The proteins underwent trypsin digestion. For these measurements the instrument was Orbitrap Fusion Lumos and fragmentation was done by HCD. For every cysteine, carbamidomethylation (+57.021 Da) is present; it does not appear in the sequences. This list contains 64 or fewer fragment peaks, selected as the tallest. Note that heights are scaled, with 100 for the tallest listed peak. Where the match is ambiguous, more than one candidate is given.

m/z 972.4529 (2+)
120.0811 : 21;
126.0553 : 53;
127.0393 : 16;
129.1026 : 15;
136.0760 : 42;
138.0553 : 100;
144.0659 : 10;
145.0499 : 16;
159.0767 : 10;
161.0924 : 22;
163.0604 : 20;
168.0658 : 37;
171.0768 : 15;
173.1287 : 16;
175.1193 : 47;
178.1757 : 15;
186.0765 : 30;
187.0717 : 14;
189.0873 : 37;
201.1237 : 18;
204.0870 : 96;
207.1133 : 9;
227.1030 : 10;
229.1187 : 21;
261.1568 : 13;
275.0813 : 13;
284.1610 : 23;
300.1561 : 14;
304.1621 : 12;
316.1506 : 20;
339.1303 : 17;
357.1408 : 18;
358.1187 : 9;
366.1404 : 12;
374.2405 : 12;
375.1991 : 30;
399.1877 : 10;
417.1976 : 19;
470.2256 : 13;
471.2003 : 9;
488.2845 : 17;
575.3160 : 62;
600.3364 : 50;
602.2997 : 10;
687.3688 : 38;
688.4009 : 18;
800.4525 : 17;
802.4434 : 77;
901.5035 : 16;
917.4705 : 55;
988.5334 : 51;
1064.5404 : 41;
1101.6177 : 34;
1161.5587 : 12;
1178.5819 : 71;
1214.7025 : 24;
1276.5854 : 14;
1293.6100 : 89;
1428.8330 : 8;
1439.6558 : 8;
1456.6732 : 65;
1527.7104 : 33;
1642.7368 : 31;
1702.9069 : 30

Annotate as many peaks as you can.
y11 at 1293.6100, y7 at 802.4434, y10 at 1178.5819, y12 at 1456.6732, y5 at 575.3160, y8 at 917.4705, y1 at 175.1193, imm Y at 136.0760, y9 at 1064.5404, b2 at 189.0873, y13 at 1527.7104, y14 at 1642.7368, y3 at 375.1991, b3-H2O at 284.1610, a2 at 161.0924, imm F at 120.0811, int ID at 229.1187, int SID at 316.1506, b4 at 417.1976, y6 at 688.4009, int SI at 201.1237, y4 at 488.2845, int SI-CO at 173.1287, b2-H2O at 171.0768, int DA at 187.0717, int IDA at 300.1561, y11-NH3 at 1276.5854, b5-H2O at 470.2256, y2 at 304.1621, y10-NH3 at 1161.5587, b4-H2O at 399.1877, int DA-CO at 159.0767, y12-NH3 at 1439.6558

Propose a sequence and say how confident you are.
TSIDAYDNFDNISLAQ[Deamidated]R [secure]

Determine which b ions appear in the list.
b2 and b4.

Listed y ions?
y1, y2, y3, y4, y5, y6, y7, y8, y9, y10, y11, y12, y13 and y14.

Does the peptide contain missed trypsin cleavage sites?
None present.

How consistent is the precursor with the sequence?
Calculation gives m/z 972.4527, hence an error of +0.2 ppm.